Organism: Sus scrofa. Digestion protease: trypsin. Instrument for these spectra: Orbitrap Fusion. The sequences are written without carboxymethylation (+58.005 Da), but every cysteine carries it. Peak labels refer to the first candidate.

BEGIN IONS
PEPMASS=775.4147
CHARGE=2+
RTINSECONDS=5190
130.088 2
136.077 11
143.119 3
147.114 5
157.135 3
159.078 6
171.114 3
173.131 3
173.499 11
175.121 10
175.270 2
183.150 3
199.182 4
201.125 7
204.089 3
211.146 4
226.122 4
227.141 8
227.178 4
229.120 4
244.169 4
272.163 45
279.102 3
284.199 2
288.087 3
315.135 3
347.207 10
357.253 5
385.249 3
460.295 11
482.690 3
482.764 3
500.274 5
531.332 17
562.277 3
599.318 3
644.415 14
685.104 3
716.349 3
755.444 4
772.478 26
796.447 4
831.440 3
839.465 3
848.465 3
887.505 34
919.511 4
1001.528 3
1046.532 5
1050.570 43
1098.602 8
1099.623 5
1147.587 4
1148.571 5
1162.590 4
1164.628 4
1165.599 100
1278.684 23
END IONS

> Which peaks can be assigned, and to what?
y(1) +R (175.12) | y(3) +TA (347.21) | y(4) +L (460.30) | y(5) +A (531.33) | y(6) +L (644.42) | y(7) +Q (772.48) | y(8) +D (887.51) | y(9) +Y (1050.57) | y(10) +D (1165.60) | y(11) +I (1278.68) | b(2) +TG (159.08) | b(3) +L (272.16) | b(4) +I (385.25) | b(5) +D (500.27) | y(7)-17 (755.44) | y(10)-18 (1147.59) | y(10)-17 (1148.57) | a(3) (244.17) | a(4) (357.25) | int GL-28 (143.12) | int GL (171.11) | int LI-28 (199.18) | int ID-28 (201.13) | int LI (227.18) | int ID (229.12) | int DY (279.10) | int GLI (284.20) | immonium Y (136.08)

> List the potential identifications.
TGLIDYDQLALTAR
Probability: 0.99

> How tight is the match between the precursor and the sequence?
The mass error is 0.0 ppm, as the calculated m/z is 775.4147.

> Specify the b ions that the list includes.
b2, b3, b4 and b5.